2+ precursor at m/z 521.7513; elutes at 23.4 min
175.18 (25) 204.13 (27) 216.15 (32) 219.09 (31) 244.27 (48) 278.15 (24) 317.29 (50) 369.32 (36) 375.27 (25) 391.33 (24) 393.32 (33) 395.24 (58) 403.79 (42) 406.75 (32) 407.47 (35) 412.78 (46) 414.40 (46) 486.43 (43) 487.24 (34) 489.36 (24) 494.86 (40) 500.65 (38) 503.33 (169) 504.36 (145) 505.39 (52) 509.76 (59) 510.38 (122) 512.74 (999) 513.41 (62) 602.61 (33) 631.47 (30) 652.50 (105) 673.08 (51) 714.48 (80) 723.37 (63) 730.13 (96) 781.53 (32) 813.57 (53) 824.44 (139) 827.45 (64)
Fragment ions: 175.18: y1, 219.09: b2, 391.33: b4, 395.24: y3, 412.78: y7++, 512.74: prec-H2O++, 652.50: y5, 723.37: y6, 824.44: y7
Ranking:
- AFTAQEGYR [99%]
Modified residues: none; Precursor error: +0.1 ppm; Matched intensity: 47%; Bond coverage: 5 of 8; Stretches of unproven order: A1-F2, Q5-E6, G7-Y8

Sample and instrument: Organism: Magallana gigas. Conditions of this sample: material: gill mitochondria. Digested with trypsin. Method used for fragmentation: CID. Low-resolution MS/MS; allow 0.5 m/z on fragment masses.